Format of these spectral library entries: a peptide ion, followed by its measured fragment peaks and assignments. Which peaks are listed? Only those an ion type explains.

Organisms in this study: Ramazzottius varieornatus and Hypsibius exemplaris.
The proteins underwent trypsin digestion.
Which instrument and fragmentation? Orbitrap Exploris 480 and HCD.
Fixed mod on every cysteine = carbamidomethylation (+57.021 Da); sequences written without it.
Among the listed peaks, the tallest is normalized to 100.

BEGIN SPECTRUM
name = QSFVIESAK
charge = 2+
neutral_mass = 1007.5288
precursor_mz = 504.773
  (120.081, 81) (imm(F))
  (129.102, 24) (y1-H2O)
  (130.086, 15) (y1-NH3)
  (147.113, 31) (y1)
  (188.103, 13) (a2)
  (198.087, 23) (b2-H2O)
  (199.071, 12) (b2-NH3)
  (200.140, 2) (y2-H2O)
  (207.113, 4) (int(SF-CO))
  (216.098, 12) (b2)
  (218.150, 16) (y2)
  (219.149, 21) (int(FV-CO))
  (235.108, 3) (int(SF))
  (243.134, 6) (int(IE))
  (247.145, 6) (int(FV))
  (287.173, 2) (y3-H2O)
  (305.182, 46) (y3)
  (312.156, 4) (int(IES-H2O))
  (323.694, 2) (y6++)
  (330.166, 4) (int(IES))
  (334.177, 3) (int(SFV))
  (345.156, 11) (b3-H2O)
  (346.138, 8) (b3-NH3)
  (363.168, 6) (b3)
  (416.217, 19) (y4-H2O)
  (434.225, 45) (y4)
  (444.226, 14) (b4-H2O)
  (445.208, 12) (b4-NH3)
  (495.767, 93) (precursor-H2O++)
  (529.302, 4) (y5-H2O)
  (547.309, 100) (y5)
  (557.308, 10) (b5-H2O)
  (646.377, 48) (y6)
  (686.349, 12) (b6-H2O)
  (773.388, 8) (b7-H2O)
  (793.445, 41) (y7)
  (844.427, 3) (b8-H2O)
  (880.478, 21) (y8)
END SPECTRUM
Match probability: 99%